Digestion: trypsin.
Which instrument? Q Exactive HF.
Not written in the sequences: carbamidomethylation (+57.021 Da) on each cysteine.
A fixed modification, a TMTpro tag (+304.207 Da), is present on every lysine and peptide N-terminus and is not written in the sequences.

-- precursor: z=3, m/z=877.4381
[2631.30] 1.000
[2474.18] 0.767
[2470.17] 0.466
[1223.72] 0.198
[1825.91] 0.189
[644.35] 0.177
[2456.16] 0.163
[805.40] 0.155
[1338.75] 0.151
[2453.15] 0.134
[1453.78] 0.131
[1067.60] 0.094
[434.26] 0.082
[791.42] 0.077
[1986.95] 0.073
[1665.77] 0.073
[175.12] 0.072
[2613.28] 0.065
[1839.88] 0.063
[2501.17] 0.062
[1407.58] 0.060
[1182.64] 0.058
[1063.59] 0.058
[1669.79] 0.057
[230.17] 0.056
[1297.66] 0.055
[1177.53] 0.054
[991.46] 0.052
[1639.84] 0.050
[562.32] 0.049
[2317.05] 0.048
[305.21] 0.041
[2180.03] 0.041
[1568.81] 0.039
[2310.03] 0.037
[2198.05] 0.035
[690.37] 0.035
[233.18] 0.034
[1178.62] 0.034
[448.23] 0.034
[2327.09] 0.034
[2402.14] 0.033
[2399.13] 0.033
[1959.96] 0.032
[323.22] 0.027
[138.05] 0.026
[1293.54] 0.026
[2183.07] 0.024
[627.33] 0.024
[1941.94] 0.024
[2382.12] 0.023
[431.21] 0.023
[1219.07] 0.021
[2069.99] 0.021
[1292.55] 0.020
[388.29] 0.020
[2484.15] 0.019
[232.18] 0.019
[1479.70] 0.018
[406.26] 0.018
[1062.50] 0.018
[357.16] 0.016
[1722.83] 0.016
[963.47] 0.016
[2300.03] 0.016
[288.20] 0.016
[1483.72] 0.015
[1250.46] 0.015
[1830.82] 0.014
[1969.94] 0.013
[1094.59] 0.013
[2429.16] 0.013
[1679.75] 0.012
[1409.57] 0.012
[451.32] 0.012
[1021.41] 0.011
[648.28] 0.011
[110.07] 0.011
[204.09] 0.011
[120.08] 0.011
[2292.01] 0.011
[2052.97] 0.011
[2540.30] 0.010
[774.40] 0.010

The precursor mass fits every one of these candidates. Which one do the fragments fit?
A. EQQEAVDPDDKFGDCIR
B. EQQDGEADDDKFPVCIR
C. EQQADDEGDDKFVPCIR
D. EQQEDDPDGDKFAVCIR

Choice B (EQQDGEADDDKFPVCIR). In terms of matched b and y ions, the counts are 8 for A, 23 for B, 20 for C and 9 for D.

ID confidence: confident
Ions assigned:
| m/z | ion |
|---|---|
| 175.12 | y1 |
| 288.20 | y2 |
| 448.23 | y3 |
| 644.35 | y5 |
| 791.42 | y6 |
| 1223.72 | y7 |
| 1338.75 | y8 |
| 1453.78 | y9 |
| 1568.81 | y10 |
| 1639.84 | y11 |
| 1825.91 | y13 |
| 434.26 | b1 |
| 562.32 | b2 |
| 690.37 | b3 |
| 805.40 | b4 |
| 991.46 | b6 |
| 1062.50 | b7 |
| 1177.53 | b8 |
| 1292.55 | b9 |
| 1407.58 | b10 |
| 1839.88 | b11 |
| 1986.95 | b12 |
| 2183.07 | b14 |
| 431.21 | y3-NH3 |
| 627.33 | y5-NH3 |
| 774.40 | y6-NH3 |
| 2180.03 | y16-NH3 |
| 406.26 | a1 |
| 963.47 | a6 |
| 357.16 | internal PVC |
| 120.08 | Imm-F |
| 305.21 | intact tag |
| 1293.54 | b9 isotope |